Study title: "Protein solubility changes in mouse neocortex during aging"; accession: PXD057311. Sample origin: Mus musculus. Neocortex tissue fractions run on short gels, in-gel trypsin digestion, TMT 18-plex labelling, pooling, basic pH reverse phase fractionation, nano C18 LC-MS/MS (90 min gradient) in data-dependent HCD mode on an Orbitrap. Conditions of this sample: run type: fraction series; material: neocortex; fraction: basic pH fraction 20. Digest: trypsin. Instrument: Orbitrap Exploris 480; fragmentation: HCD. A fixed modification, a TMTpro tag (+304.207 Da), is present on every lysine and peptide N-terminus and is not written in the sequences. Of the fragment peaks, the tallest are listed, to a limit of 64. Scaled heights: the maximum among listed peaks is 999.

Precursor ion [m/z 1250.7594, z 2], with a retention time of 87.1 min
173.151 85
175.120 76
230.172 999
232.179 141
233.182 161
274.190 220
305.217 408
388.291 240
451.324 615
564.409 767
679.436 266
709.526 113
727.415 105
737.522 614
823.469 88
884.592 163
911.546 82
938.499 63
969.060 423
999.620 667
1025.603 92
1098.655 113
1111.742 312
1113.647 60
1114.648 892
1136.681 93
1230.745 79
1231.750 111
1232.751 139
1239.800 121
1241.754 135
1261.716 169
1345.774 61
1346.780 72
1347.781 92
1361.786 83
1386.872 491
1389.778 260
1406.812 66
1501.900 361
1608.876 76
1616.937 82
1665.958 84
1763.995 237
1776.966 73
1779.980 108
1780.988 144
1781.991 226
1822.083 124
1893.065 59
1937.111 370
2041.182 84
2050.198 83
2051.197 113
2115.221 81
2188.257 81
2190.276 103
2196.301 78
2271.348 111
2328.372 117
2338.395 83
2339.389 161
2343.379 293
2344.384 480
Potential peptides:
#1 KFDDFQKDLK - 0.99
Modifications: only the fixed ones; Chemical formula: C91[13C]28H190N18[15N]8O30; Monoisotopic mass: 2499.4843 Da; Precursor error: +8.0 ppm; Bond coverage: 9 of 9; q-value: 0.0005; From protein: Spectrin alpha chain, non-erythrocytic 1 (Sptan1, P16546); Position in protein: 1132-1141; Protein's organism: Mus musculus
Peak assignments: 305.22 tag ion, 451.32 y1, 564.41 y2, 679.44 y3, 709.53 a1, 737.52 b1, 823.47 internal DFQK, 884.59 b2, 911.55 b7(2+), 969.06 b8(2+), 999.62 b3, 1025.60 b9(2+), 1111.74 y4, 1114.65 b4, 1239.80 y5, 1241.75 precursor-H2O(2+), 1261.72 b5, 1361.79 a6, 1386.87 y6, 1389.78 b6, 1501.90 y7, 1616.94 y8, 1764.00 y9, 1822.08 b7, 1937.11 b8, 2050.20 b9, 2051.20 b9 13C